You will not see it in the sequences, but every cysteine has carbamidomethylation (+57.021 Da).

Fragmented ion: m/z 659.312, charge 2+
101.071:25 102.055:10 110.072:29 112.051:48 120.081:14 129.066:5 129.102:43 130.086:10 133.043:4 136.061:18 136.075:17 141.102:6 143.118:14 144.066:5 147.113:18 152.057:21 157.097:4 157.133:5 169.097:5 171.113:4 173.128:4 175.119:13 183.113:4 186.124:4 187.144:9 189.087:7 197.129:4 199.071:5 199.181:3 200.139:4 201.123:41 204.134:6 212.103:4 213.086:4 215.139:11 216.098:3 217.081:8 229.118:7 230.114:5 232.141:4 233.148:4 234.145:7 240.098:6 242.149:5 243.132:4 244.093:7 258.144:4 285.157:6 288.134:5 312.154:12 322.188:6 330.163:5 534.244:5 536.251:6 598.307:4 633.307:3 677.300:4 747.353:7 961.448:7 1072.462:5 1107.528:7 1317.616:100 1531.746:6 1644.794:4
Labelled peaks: {"Q immonium": 101.071, "E immonium": 102.055, "y1-H2O": 129.102, "y1-NH3": 130.086, "y1": 147.113, "a2": 201.123, "b2": 229.118, "y2-H2O": 258.144, "y4": 534.244, "y9-H2O++": 536.251, "y5": 633.307, "y6": 747.353, "y8": 961.448, "precursor": 1317.616}
Call: DIQDVNVEEEK [99%]
Monoisotopic mass: 1316.6096 Da
Species: Mus musculus
Observed mass: 1316.609 Da

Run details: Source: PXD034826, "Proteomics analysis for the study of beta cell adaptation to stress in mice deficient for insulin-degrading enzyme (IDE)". Sample source (organism): Mus musculus. Conditions of this sample: strain: NOD; material: pancreatic islets. Digestion: trypsin. Mass spectrometer used: timsTOF. Fragments with a clear isotope pattern were recalculated as singly charged ions.